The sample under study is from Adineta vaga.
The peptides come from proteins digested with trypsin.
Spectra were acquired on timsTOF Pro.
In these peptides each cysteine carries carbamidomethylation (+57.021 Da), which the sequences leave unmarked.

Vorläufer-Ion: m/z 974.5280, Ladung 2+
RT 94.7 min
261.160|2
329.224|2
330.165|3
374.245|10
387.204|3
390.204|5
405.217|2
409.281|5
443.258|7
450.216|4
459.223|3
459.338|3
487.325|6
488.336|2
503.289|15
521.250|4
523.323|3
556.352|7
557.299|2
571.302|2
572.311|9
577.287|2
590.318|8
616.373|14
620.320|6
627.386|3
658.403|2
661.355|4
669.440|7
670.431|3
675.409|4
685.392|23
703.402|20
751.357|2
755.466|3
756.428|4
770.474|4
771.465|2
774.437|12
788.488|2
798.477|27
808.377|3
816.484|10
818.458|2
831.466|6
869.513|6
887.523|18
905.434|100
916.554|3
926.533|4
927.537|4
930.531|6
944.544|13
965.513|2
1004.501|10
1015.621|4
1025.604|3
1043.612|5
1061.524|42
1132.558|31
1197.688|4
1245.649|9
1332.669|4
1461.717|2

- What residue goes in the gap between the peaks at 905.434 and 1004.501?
  The step is 99.067; valine (V) has residue mass 99.068 and matches it.

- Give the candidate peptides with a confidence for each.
  IIFLESIAGVPGMVAGMSR (prob. 0.99)

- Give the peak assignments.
  int(IF) at 261.160; int(LES) at 330.165; b3 at 374.245; int(FLE) at 390.204; y4 at 450.216; b4 at 487.325; int(IFLE) at 503.289; y5 at 521.250; b5 at 616.373; y6 at 620.320; a6 at 675.409; b6-18 at 685.392; b6 at 703.402; y7 at 751.357; a7 at 788.488; b7-18 at 798.477; y8 at 808.377; b7 at 816.484; b8-18 at 869.513; b8 at 887.523; y9 at 905.434; a9 at 916.554; b9-18 at 926.533; b9-18 iso1 at 927.537; b9 at 944.544; p-18^2 at 965.513; y10 at 1004.501; a10 at 1015.621; b10-18 at 1025.604; b10 at 1043.612; y11 at 1061.524; y12 at 1132.558; b12 at 1197.688; y13 at 1245.649; y14 at 1332.669; y15 at 1461.717

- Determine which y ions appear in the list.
  y4, y5, y6, y7, y8, y9, y10, y11, y12, y13, y14 and y15.

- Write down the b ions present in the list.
  b3, b4, b5, b6, b7, b8, b9, b10 and b12.